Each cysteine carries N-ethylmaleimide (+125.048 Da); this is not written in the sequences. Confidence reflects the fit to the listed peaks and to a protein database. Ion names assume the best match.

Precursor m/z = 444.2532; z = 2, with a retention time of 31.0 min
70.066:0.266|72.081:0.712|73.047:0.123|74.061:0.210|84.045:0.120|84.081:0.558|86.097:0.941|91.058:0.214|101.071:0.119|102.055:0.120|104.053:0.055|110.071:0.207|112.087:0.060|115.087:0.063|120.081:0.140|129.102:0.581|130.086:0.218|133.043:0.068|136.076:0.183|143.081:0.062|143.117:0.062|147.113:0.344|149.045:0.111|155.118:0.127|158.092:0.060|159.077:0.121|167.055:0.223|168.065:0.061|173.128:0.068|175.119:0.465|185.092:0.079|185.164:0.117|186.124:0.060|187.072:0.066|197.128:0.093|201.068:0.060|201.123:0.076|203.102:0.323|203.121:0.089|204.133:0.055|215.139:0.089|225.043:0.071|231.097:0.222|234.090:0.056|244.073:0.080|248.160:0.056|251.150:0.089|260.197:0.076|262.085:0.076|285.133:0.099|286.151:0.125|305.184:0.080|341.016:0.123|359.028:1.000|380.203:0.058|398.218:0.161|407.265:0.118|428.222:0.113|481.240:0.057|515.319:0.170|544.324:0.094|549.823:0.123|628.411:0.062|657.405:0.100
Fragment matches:
147.113 → y(1)
260.197 → y(2)
407.265 → y(3)
544.324 → y(4)
657.405 → y(5)
231.097 → b(2)
481.240 → b(4)
129.102 → y(1)-H2O
130.086 → y(1)-NH3
74.061 → a(1)
203.102 → a(2)
398.218 → int(IHF)
84.045 → Imm-E-H2O
84.081 → Imm-K-NH3
86.097 → Imm-L/I
102.055 → Imm-E
110.071 → Imm-H
120.081 → Imm-F
Putative peptide: TEIHFLK (prob. 99%)
PTMs: none
Molecular formula: C42H66N10O11
Theoretical neutral mass: 886.4913 Da
Share of listed intensity explained: 42%
Cleavages seen: 5 of 6
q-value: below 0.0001
Source protein: Integrin alpha-7 (Itga7, Q63258)
Residues: 628-634
Species: Rattus norvegicus
Order taken from the database: T1-E2

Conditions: Species of origin: Rattus norvegicus. Experimental condition: material: cardiac mitochondria; treatment: ex vivo ischemia-reperfusion; medium: hyperglycemic Krebs-Henseleit buffer. Protease: trypsin. Measured on Q Exactive HF.